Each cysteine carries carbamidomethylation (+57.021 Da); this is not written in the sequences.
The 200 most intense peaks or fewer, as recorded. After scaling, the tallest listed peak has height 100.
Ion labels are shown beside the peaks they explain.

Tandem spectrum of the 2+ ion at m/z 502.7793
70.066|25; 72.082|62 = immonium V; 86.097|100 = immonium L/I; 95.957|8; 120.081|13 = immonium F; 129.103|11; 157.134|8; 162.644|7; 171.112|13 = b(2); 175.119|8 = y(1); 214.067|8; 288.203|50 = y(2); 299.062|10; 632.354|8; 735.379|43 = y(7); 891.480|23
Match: IGVGFAGDLR
Posterior probability: 99%
Modifications: none
Error: -1.0 ppm
Backbone bonds with an ion: 4 of 9
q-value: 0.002
Order not shown by the fragments: I1-G2, G4-D8

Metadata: The sample is from Microbacterium sp. Conditions of this sample: strain: HG3. Proteolysis was carried out with trypsin. Acquisition instrument: Q Exactive HF.